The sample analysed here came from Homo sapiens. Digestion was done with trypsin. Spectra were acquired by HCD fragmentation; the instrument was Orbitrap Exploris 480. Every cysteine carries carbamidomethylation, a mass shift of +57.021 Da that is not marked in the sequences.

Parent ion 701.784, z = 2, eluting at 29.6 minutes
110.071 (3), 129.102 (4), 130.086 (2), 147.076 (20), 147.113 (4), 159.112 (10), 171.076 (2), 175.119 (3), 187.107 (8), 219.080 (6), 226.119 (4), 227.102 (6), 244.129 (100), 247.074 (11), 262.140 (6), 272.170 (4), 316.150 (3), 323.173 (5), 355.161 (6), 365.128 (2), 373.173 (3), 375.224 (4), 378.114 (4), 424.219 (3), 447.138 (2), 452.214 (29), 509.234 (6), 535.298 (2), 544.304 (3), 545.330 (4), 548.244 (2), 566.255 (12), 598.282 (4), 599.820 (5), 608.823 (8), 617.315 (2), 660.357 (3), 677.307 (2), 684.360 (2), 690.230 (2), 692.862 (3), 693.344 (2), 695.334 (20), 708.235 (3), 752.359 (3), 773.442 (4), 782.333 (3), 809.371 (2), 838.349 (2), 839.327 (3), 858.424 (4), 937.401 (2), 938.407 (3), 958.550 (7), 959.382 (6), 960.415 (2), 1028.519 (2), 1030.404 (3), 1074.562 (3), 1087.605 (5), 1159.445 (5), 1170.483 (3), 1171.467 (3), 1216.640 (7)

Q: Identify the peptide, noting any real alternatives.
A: DMMSEGGPPGAEPQ
P(correct): 99%

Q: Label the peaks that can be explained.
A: 147.076: y1; 219.080: a2; 226.119: y2-H2O; 227.102: y2-NH3; 244.129: y2; 247.074: b2; 323.173: int PPGA; 355.161: y3-H2O; 373.173: y3; 378.114: b3; 447.138: b4-H2O; 452.214: int PPGAE; 598.282: y6; 690.230: b7-H2O; 695.334: y7; 708.235: b7; 752.359: y8; 809.371: y9; 938.407: y10; 1030.404: b11; 1159.445: b12

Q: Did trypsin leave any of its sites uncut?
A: No.

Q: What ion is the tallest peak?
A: m/z 244.129, ion y2, the last 2 residues (PQ), charge 1+.

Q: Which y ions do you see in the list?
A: y1, y2, y3, y6, y7, y8, y9 and y10.